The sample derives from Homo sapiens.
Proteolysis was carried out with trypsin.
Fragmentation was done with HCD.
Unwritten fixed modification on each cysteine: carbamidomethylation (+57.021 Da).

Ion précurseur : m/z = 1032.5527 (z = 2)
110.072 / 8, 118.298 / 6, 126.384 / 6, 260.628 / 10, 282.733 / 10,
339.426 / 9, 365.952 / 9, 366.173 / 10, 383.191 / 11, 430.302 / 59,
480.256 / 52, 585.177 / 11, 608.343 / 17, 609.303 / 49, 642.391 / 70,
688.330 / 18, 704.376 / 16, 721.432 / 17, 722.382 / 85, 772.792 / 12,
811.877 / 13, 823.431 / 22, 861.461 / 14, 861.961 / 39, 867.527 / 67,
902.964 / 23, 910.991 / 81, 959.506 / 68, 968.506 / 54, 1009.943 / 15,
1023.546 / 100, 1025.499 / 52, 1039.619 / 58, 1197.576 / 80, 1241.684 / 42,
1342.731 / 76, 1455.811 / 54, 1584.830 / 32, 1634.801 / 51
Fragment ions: 430.302 = y4, 642.391 = y6, 867.527 = y8, 1039.619 = y10, 1241.684 = y12, 1342.731 = y13, 1455.811 = y14, 1584.830 = y15, 861.461 = y16++, 910.991 = y17++, 968.506 = y18++, 480.256 = b4, 609.303 = b5, 722.382 = b6, 823.431 = b7, 1025.499 = b9, 1197.576 = b11, 1634.801 = b15, 902.964 = b17++, 959.506 = b18++, 704.376 = b6-H2O, 1023.546 = prec-H2O++, 383.191 = int. PDAV, 608.343 = int. PKPDAV, 110.072 = immonium H
ID: KDVHEITSDTAPKPDAVLK
Est. probability: 0.99
Molecular formula: C90H150N24O31 | Theoretical neutral mass: 2063.0899 Da | Precursor error: +0.5 ppm | Intensity explained: 87% | Bond coverage: 13 of 18 | Protein's organism: Homo sapiens | Measured neutral mass: 2063.091 Da | Stretches of unproven order: S8-D9, T10-A11, P12-K13, P14-D15, A16-V17